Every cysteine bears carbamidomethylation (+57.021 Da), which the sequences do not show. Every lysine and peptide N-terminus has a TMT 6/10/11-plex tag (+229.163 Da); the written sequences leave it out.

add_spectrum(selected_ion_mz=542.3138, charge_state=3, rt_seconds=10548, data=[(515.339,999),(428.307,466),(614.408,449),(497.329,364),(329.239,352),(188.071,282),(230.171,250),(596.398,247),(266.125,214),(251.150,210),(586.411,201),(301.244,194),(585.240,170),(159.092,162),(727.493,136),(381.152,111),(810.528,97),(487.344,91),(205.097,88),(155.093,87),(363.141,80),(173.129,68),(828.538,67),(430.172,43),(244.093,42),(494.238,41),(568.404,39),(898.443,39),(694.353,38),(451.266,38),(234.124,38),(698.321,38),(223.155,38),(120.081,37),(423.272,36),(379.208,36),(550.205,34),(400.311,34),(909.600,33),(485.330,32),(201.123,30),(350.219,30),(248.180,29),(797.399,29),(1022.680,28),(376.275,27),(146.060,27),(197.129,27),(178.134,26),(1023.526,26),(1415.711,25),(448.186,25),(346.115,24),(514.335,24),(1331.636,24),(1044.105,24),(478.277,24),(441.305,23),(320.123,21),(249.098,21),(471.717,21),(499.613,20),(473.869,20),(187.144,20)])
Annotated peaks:
205.097 y1
320.123 y2
448.186 y3
585.240 y4
698.321 y5
797.399 y6
898.443 y7
329.239 b1
428.307 b2
515.339 b3
614.408 b4
727.493 b5
828.538 b6
430.172 y3-H2O
497.329 b3-H2O
596.398 b4-H2O
810.528 b6-H2O
909.600 b7-H2O
1022.680 b8-H2O
301.244 a1
400.311 a2
487.344 a3
586.411 a4
173.129 internal TV-CO
201.123 internal TV
223.155 internal LH-CO
244.093 internal QD
251.150 internal LH
266.125 internal HQ
350.219 internal VLH
379.208 internal LHQ
381.152 internal HQD
451.266 internal TVLH
478.277 internal VLHQ
494.238 internal LHQD
159.092 immonium W
230.171 tag ion
Candidate: VVSVLTVLHQDW, probability 0.99
Elemental formula: C73[13C]4H122N17[15N]O20 | Calculated monoisotopic mass: 1623.9187 Da | Explained intensity: 83% | Residues whose order the peaks leave open: none

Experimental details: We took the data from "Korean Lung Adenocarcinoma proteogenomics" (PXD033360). In terms of species, the sample is from Homo sapiens. Sample conditions: material: lung tissue; clinical group: never-smoker lung adenocarcinoma without EGFR or ALK alteration; extract: tryptic peptides, high-pH reversed-phase fraction, global proteome; fraction: 23. Digest: trypsin. Instrument = Q Exactive; fragmentation = HCD.